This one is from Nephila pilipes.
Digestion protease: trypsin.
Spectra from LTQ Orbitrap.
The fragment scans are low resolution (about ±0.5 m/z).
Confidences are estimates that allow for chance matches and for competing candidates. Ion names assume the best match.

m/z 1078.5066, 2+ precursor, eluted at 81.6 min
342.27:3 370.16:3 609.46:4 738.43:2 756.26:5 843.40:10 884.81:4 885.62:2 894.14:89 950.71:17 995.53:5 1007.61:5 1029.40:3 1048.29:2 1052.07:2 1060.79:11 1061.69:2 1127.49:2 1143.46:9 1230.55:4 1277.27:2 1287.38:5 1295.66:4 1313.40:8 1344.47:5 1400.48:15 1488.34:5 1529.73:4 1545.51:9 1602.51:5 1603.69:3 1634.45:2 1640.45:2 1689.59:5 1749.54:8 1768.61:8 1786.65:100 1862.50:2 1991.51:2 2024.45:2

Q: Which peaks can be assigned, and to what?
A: 756.26: y6; 843.40: y7; 1029.40: y8; 1143.46: y10; 1230.55: y11; 1287.38: y12; 1344.47: y13; 1488.34: y15; 1545.51: y16; 1602.51: y17; 1689.59: y18; 1786.65: y19; 894.14: y19^2+; 950.71: y20^2+; 1007.61: y21^2+; 370.16: b4; 1127.49: b15; 1313.40: b16; 1400.48: b17; 1634.45: b19; 1749.54: b20; 1862.50: b21; 1768.61: y19-H2O; 884.81: y19-H2O^2+; 1529.73: b18-H2O; 342.27: a4; 1603.69: y17 iso1

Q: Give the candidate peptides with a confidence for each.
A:
* AANIPSGGSGGGSGGWSFSDLFK [very strong, 99%]

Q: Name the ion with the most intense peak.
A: That peak, m/z 1786.65, is y19: the last 19 residues (PSGGSGGGSGGWSFSDLFK), charge 1+.